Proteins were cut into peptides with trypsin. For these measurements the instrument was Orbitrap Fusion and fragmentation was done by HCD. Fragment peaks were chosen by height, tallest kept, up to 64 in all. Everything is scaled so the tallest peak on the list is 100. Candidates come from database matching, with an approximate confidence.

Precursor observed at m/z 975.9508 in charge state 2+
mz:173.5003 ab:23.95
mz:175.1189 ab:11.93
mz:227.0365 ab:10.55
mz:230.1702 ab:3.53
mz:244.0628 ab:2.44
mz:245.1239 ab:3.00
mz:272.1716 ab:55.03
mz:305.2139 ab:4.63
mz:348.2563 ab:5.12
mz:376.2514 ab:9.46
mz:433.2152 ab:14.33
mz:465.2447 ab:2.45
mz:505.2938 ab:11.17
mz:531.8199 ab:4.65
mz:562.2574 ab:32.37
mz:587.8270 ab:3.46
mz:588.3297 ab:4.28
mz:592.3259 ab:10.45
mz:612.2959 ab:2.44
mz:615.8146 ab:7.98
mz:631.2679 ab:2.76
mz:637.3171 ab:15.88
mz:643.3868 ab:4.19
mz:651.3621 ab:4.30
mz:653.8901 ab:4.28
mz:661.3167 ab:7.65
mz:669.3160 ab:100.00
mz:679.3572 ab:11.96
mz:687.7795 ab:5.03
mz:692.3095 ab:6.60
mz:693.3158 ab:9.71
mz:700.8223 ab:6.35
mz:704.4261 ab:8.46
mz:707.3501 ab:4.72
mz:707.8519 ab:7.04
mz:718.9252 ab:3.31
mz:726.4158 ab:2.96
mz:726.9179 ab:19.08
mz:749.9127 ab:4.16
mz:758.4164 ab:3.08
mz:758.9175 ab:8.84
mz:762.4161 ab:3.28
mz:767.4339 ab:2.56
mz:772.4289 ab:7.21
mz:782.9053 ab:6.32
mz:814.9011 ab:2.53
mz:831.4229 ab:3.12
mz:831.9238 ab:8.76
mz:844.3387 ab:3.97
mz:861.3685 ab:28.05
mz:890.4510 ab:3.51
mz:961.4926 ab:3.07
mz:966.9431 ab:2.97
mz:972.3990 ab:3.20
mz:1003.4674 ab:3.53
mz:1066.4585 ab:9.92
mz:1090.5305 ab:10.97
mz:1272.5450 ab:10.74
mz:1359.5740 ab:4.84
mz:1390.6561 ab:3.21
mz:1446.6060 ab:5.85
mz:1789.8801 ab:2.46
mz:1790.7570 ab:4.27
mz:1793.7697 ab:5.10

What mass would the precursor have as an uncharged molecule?
Computed: 1949.887 Da. Method: (m/z − 1.00728) × 2.

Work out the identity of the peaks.
175.1189,y1+
433.2152,y4+
562.2574,y5+
861.3685,y8+
1272.5450,y12+
1359.5740,y13+
1446.6060,y14+
376.2514,b1+
505.2938,b2+
592.3259,b3+
679.3572,b4+
890.4510,b6+
961.4926,b7+
1090.5305,b8+
245.1239,y2-NH3+
844.3387,y8-NH3+
972.3990,y9-H2O+
348.2563,a1+
651.3621,a4+
966.9431,prec-H2O++
305.2139,whole tag

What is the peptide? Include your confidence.
[TMTpro]-AESSPNAEPSDEGNSR
Posterior probability: 0.99

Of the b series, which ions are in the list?
b1, b2, b3, b4, b6, b7 and b8.